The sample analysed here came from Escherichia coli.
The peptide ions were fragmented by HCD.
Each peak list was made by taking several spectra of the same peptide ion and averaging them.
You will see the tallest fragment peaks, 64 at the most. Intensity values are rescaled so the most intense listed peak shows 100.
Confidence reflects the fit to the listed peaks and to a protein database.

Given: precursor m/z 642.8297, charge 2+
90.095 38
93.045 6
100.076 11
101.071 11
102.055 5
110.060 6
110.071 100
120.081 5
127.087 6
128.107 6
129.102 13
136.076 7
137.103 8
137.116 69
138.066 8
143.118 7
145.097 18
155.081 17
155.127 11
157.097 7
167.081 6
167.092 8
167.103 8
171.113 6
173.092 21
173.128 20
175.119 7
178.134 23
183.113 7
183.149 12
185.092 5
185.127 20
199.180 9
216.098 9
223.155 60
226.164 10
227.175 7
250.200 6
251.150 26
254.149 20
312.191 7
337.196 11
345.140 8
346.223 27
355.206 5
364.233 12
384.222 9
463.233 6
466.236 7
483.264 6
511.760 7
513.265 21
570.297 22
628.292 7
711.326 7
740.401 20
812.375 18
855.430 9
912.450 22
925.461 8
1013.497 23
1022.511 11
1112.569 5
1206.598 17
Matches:
- ATVTGDGLSQEAK[+8.0142] - almost certain
Modifications: a heavy SILAC label on K13
Chemical formula: C46[13C]6H89N13[15N]2O22
Monoisotopic mass: 1283.6449 Da
Bonds covered: 10 of 12
From protein: Potassium binding protein Kbp (kbp, P0ADE6)
Residues: 55-67
Organism: Escherichia coli
Order not fixed by the main ion series: A1-T2, G7-L8
Identified fragments:
155.127 → y(1)
226.164 → y(2)
355.206 → y(3)
483.264 → y(4)
570.297 → y(5)
740.401 → y(7)
855.430 → y(8)
912.450 → y(9)
1013.497 → y(10)
1112.569 → y(11)
173.092 → b(2)
137.116 → y(1)-18
337.196 → y(3)-18
466.236 → y(4)-17
155.081 → b(2)-18
254.149 → b(3)-18
145.097 → a(2)
345.140 → internal SQE
101.071 → imm. Q
102.055 → imm. E